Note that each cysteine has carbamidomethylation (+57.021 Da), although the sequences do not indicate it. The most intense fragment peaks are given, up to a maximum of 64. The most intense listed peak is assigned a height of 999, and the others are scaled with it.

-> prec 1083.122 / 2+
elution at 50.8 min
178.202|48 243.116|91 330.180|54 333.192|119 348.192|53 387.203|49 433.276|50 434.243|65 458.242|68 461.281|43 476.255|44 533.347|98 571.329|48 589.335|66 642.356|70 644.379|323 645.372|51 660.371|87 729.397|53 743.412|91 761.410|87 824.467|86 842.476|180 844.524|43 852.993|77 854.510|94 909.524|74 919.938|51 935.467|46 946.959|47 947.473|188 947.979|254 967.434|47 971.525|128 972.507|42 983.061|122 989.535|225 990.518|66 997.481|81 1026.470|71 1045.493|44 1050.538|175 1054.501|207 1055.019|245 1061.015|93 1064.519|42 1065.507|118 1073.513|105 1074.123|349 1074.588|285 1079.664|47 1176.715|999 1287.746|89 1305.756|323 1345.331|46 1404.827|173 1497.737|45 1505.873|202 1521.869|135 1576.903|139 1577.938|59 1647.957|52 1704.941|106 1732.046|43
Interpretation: LSFLGAATVEPPKPIPLTWK
How sure: 99%
Calculated monoisotopic mass: 2164.2296 Da | Bonds covered: 14 of 19 | Stretches of unproven order: L1-S2, P12-K13, P14-I15, P16-L17, W19-K20
Fragment matches: 1176.715 -> y10, 1074.123 -> prec-H2O²⁺, 1305.756 -> y11, 644.379 -> y5, 1074.588 -> prec-NH3²⁺, 989.535 -> b10, 1505.873 -> y13, 842.476 -> b9-H2O, 1404.827 -> y12, 1576.903 -> y14, 1521.869 -> b15, 971.525 -> b10-H2O, 983.061 -> y18²⁺, 333.192 -> y2, 1704.941 -> y16, 533.347 -> int PPKPI, 854.510 -> y7, 743.412 -> b8-H2O, 1287.746 -> y11-H2O, 660.371 -> b7, 761.410 -> b8, 824.467 -> y15²⁺, 852.993 -> y16²⁺, 909.524 -> y17²⁺, 642.356 -> b7-H2O, 589.335 -> b6, 434.243 -> y3, 330.180 -> b3-H2O, 348.192 -> b3, 1647.957 -> y15, 571.329 -> b6-H2O, 1079.664 -> y9, 461.281 -> b4

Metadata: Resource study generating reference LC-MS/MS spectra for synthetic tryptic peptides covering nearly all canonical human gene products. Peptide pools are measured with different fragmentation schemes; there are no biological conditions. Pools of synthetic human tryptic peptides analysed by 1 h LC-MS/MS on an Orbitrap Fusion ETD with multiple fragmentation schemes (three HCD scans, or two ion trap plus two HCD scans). Recorded for this sample: run type: standard. Fragmentation type: HCD. The sample consists of synthetic peptides.